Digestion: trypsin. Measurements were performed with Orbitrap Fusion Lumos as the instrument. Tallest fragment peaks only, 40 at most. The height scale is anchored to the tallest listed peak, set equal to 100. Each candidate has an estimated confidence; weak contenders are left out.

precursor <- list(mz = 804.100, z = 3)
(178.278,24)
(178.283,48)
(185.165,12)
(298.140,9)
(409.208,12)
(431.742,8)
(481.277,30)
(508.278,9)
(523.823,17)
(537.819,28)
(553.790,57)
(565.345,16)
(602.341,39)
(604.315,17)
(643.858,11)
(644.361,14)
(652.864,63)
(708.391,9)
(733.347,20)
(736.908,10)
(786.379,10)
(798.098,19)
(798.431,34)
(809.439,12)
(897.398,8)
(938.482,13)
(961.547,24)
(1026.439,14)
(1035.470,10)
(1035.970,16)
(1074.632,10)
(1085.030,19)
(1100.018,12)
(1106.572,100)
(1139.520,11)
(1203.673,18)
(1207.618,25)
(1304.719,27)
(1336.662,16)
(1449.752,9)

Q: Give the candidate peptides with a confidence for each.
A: KVVTHPAEVLETPAETVTVFDK
Match probability: 99%

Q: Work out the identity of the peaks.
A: [(298.140, "internal PAE"), (409.208, "y3"), (431.742, "b8(2+)"), (481.277, "b9(2+)"), (508.278, "y4"), (537.819, "b10(2+)"), (553.790, "y10(2+)"), (565.345, "b5"), (602.341, "b11(2+)"), (604.315, "y11(2+)"), (643.858, "b12-H2O(2+)"), (644.361, "b12-H2O(2+) 13C"), (652.864, "b12(2+)"), (708.391, "y6"), (736.908, "b14(2+)"), (798.098, "precursor-H2O(3+)"), (798.431, "precursor-NH3(3+)"), (809.439, "y7"), (938.482, "y8"), (961.547, "b9"), (1074.632, "b10"), (1106.572, "y10"), (1203.673, "b11"), (1207.618, "y11"), (1304.719, "b12"), (1336.662, "y12"), (1449.752, "y13")]